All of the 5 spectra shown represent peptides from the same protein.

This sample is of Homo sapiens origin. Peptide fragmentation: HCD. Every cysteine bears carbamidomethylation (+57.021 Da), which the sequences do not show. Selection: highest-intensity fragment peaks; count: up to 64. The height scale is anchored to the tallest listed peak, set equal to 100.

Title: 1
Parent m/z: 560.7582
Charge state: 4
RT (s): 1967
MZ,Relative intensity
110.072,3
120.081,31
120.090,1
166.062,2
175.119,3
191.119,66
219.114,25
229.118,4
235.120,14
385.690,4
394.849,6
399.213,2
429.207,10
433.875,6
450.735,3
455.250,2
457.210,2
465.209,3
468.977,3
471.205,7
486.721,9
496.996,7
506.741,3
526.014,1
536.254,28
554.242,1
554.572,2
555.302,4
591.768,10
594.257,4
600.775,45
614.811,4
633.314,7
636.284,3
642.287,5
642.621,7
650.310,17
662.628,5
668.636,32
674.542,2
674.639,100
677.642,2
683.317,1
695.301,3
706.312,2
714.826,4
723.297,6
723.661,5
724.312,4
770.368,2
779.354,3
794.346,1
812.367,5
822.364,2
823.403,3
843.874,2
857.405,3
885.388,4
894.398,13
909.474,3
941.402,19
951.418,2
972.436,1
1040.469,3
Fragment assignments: y1+ +R = 175.119; y3+ +SH = 399.213; y5+ +AY = 633.314; y6+ +H = 770.368; y6++ = 385.690; y7+ +S = 857.405; y7++ = 429.207; y8+ +D = 972.436; y8++ = 486.721; y9++ +V = 536.254; y10++ +E = 600.775; y11++ +V = 650.310; y11+++ = 433.875; y12++ +E = 714.826; y13++ +E = 779.354; y14++ +E = 843.874; y15++ +T = 894.398; y16+++ +H = 642.287; y17+++ +P = 674.639; y18+++ +F = 723.661; b2+ +AF = 219.114; b6+ = 683.317; b7+ +E = 812.367; b8+ +E = 941.402; b8++ = 471.205; b9+ +V = 1040.469; y10-H2O++ = 591.768; y12-NH3++ = 706.312; y15-H2O++ = 885.388; b7-H2O+ = 794.346; a2+ = 191.119; int(EV) = 229.118; int(PH) = 235.120; int(PHTE) = 465.209; int(PHTEE) = 594.257; int(PHTEEE) = 723.297; H immonium = 110.072; F immonium = 120.081; y16+++ iso1 = 642.621
Sequences that fit:
1) AFPHTEEEVEVDSHAYSHR (99%)

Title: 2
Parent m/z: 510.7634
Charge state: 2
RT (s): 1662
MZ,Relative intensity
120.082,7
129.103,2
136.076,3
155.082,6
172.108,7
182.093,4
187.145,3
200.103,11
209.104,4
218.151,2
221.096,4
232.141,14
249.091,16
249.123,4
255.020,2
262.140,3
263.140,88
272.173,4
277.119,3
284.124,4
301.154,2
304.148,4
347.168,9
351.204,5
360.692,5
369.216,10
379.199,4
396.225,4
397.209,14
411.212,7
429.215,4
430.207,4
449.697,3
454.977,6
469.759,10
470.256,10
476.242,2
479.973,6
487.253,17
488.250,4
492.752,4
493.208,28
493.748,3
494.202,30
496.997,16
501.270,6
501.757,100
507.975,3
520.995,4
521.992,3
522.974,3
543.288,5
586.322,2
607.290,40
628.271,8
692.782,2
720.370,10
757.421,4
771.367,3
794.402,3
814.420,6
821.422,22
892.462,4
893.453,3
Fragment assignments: y2+ +GR = 232.141; y3+ +D = 347.168; y4+ +M(+15.99) = 494.202; y5+ +L = 607.290; y5++ = 304.148; y6+ +L = 720.370; y6++ = 360.692; y7+ +T = 821.422; y7++ = 411.212; y8+ +A = 892.462; b2+ +QA = 200.103; b3+ +T = 301.154; y4-CH4SO+ = 430.207; y5-CH4SO+ = 543.288; y7-CH4SO+ = 757.421; b2-H2O+ = 182.093; b3-NH3+ = 284.124; b4-H2O+ = 396.225; b4-NH3+ = 397.209; b7-H2O+ = 771.367; a2+ = 172.108; precursor-H2O++ = 501.757
Sequences that fit:
1) QATLLM(+15.99)DGR (99%)

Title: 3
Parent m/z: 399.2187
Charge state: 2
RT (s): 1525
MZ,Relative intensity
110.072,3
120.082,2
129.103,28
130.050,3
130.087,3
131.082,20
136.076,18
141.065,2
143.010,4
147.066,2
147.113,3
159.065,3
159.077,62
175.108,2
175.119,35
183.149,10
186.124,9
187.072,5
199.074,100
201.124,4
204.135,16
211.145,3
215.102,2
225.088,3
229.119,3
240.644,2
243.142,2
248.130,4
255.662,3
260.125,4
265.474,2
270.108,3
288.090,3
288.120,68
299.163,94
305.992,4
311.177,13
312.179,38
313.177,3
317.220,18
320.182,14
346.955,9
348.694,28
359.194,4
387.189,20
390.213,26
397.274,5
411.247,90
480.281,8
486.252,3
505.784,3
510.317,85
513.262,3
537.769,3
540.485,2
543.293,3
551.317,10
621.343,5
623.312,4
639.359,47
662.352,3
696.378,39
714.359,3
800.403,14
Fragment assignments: y1+ +R = 175.119; y2+ +H = 312.179; y3+ +V = 411.247; y4+ +V = 510.317; y4++ = 255.662; y5+ +E = 639.359; y5++ = 320.182; y6+ +G = 696.378; y6++ = 348.694; b2+ +TG = 159.077; b3+ +E = 288.120; b4+ +V = 387.189; b6+ +VH = 623.312; y5-H2O+ = 621.343; y5-H2O++ = 311.177; b2-H2O+ = 141.065; b3-H2O+ = 270.108; a2+ = 131.082; a3+ = 260.125; a4+ = 359.194; precursor-H2O++ = 390.213; int(GE) = 187.072; int(EV-CO) = 201.124; int(EV) = 229.119; H immonium = 110.072
Sequences that fit:
1) TGEVVHR (99%)

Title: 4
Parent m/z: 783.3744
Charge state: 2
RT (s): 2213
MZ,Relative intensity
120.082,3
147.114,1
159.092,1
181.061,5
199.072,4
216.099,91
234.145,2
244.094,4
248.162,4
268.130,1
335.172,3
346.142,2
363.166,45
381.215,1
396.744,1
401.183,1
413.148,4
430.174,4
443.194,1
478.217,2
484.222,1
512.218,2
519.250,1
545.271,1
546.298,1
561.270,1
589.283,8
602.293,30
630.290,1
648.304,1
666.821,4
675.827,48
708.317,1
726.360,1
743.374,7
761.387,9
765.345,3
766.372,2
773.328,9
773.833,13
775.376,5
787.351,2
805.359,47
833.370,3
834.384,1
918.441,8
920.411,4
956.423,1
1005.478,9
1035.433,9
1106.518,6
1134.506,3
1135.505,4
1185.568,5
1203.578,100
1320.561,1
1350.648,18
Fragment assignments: y1+ +K = 147.114; y2+ +T = 248.162; y4+ +DD = 478.217; y7+ +PTE = 805.359; y8+ +L = 918.441; y9+ +S = 1005.478; y10+ +T = 1106.518; y11+ +P = 1203.578; y11++ = 602.293; y12+ +F = 1350.648; y12++ = 675.827; b2+ +SQ = 216.099; b3+ +F = 363.166; b5+ +PT = 561.270; b6+ +S = 648.304; b7+ +L = 761.387; y7-H2O+ = 787.351; y11-H2O+ = 1185.568; y12-H2O++ = 666.821; b2-NH3+ = 199.072; b3-NH3+ = 346.142; b4-NH3+ = 443.194; b6-H2O+ = 630.290; b7-H2O+ = 743.374; a3+ = 335.172; F immonium = 120.082
Sequences that fit:
1) SQFPTSLPTEDDTK (99%)

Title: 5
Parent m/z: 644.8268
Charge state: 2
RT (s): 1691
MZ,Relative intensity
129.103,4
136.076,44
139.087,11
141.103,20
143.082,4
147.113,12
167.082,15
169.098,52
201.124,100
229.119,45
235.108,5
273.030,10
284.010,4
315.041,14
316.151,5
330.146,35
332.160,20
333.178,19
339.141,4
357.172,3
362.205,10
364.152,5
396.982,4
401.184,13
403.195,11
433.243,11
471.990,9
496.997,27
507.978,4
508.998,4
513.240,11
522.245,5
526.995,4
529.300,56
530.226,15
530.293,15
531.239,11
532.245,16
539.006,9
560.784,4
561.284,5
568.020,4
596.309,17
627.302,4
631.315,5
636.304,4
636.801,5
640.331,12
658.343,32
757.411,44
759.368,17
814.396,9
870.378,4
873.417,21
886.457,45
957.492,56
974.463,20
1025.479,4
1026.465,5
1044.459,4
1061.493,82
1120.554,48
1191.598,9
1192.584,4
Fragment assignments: y1+ +K = 147.113; y3+ +GE = 333.178; y5+ +PV = 529.300; y6+ +E = 658.343; y7+ +V = 757.411; y8+ +E = 886.457; y9+ +A = 957.492; y10+ +Y = 1120.554; y10++ = 560.784; y11+ +A = 1191.598; y11++ = 596.309; b2+ +PA = 169.098; b3+ +Y = 332.160; b4+ +A = 403.195; b5+ +E = 532.245; b6+ +V = 631.315; y1-H2O+ = 129.103; y3-NH3+ = 316.151; y6-H2O+ = 640.331; a2+ = 141.103; int(EV-CO) = 201.124; int(EV) = 229.119; int(AY) = 235.108; int(YAE) = 364.152; Y immonium = 136.076; y10++ iso1 = 561.284
Sequences that fit:
1) PAYAEVEPVGEK (99%)

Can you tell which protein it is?
Plexin domain-containing protein 2 (PLXDC2, Q6UX71).

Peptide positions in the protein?
AFPHTEEEVEVDSHAYSHR (46-64), TGEVVHR (185-191), QATLLMDGR (246-254), SQFPTSLPTEDDTK (415-428), PAYAEVEPVGEK (509-520).

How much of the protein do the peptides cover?
Covered: 61 of 529 residues = 12%.